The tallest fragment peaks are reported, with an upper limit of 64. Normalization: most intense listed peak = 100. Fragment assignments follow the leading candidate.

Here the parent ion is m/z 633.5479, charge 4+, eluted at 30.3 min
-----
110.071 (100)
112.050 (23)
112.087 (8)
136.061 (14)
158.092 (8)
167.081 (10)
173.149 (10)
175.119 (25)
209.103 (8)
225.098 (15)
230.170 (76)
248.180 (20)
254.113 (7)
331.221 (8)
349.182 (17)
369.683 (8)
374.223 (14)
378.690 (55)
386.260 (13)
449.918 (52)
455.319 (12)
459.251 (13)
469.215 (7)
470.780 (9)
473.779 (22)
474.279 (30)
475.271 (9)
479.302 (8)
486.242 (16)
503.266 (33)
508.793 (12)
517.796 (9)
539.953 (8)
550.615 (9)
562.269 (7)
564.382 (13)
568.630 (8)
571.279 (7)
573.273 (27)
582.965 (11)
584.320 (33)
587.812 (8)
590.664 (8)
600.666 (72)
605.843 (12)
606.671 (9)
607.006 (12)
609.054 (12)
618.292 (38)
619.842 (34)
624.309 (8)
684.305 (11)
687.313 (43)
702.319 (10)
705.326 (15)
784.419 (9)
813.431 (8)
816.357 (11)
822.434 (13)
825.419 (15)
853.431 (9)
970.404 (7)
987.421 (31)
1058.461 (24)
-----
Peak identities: y1 at 175.119, y3 at 349.182, y4 at 486.242, y5 at 573.273, y6 at 702.319, y7 at 816.357, y9 at 987.421, y10 at 1058.461, y13++ at 825.419, y13+++ at 550.615, y14+++ at 582.965, b2 at 374.223, b3 at 503.266, b4 at 618.292, y1-NH3 at 158.092, y4-NH3 at 469.215, y6-H2O at 684.305, y9-NH3 at 970.404, b5-H3PO4 at 687.313, b8-H3PO4++ at 619.842, a3 at 475.271, parent-H3PO4++++ at 609.054, internal HA at 209.103, internal SH at 225.098, internal PK[+229.1629] at 455.319, Imm-H at 110.071, Imm-R-NH3 at 112.087, tag ion at 230.170
Ranking:
#1 [+229.1629]-GSEDS[+79.9663]PPK[+229.1629]HAGNNESHSSR, 99%
Mass error: +0.8 ppm
Bonds covered: 13 of 18
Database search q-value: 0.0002
From protein: Phosphatidylserine synthase 1 (PTDSS1, P48651)
Residues: 438-456

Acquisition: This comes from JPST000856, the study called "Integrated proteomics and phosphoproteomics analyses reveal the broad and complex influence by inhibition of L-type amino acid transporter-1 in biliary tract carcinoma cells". The sample under study is from Homo sapiens. Sample conditions: strain: HuCCT1; material: biliary tract cancer cells; extract: IMAC phosphopeptide enrichment. The proteins were cleaved with trypsin. Instrument = Q Exactive.